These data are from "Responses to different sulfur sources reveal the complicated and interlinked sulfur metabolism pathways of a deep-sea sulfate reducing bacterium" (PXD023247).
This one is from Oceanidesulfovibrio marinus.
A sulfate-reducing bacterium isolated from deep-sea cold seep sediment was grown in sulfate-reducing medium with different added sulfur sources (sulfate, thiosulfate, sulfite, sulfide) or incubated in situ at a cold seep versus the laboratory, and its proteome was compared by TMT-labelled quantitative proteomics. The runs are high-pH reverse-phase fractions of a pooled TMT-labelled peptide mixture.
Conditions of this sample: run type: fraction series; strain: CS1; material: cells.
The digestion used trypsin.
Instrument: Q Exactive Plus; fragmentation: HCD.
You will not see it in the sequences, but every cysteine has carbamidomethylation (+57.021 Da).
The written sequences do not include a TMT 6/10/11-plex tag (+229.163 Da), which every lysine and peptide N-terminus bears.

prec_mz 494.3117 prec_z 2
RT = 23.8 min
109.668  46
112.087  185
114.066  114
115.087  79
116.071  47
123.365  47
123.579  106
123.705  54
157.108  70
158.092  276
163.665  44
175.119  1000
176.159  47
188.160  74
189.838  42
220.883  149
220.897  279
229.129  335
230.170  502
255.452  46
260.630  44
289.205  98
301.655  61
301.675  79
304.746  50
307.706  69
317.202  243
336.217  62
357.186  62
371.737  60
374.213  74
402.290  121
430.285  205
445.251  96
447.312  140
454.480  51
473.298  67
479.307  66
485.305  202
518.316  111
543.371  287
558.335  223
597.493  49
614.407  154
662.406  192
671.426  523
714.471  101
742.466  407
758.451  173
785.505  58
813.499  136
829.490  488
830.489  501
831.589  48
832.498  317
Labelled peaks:
175.119	y1
374.213	y4
445.251	y5
558.335	y6
336.217	y7^2
317.202	b1
430.285	b2
543.371	b3
614.407	b4
671.426	b5
742.466	b6
813.499	b7
157.108	y1-H2O
158.092	y1-NH3
229.129	y2-NH3
357.186	y4-NH3
289.205	a1
402.290	a2
714.471	a6
785.505	a7
485.305	prec-H2O^2
112.087	immonium R-NH3
230.170	whole tag
Top hit: SILAGAAR
Certainty: 0.99
Alternative assignments: none
PTMs: only the fixed ones
Molecular formula: C40[13C]4H79N12[15N]O12
Mass error: +1.3 ppm
Neutral mass: 986.609 Da
Order taken from the database: none